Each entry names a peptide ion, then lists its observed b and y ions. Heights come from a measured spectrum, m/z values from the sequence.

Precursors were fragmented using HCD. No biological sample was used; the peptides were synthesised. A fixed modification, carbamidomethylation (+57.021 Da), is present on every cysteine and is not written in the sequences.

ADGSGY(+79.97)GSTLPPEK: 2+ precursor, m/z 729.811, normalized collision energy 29
147.113 4 y1
187.071 5 b2
244.093 3 b3
331.125 3 b4
373.208 12 y3
388.146 1 b5
470.261 100 y4
564.752 2 y10++
583.345 4 y5
608.268 8 y11++
631.176 4 b6
636.779 4 y12++
684.393 3 y6
771.425 3 y7
828.446 20 y8
989.361 4 b10
1071.476 8 y9
1128.497 20 y10
1215.529 3 y11
1272.551 5 y12

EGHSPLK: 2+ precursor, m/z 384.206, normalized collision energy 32
147.113 100 y1
187.071 1 b2
260.197 20 y2
291.174 34 y5++
319.685 18 y6++
324.130 28 b3
357.250 49 y3
411.162 34 b4
444.282 52 y4
508.215 12 b5
581.341 6 y5
621.299 10 b6
638.362 6 y6

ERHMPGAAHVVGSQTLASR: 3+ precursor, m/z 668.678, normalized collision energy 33
175.119 8 y1
286.151 3 b2
333.188 3 y3
390.185 3 b7++
425.703 14 b8++
446.272 3 y4
494.233 100 b9++
543.767 33 b10++
547.320 3 y5
554.250 10 b4
577.817 3 y11++
593.301 11 b11++
651.303 3 b5
675.378 5 y6
725.892 3 y15++
762.410 13 y7
779.362 11 b7
819.432 63 y8
850.399 59 b8
918.500 87 y9
987.458 10 b9
1017.569 32 y10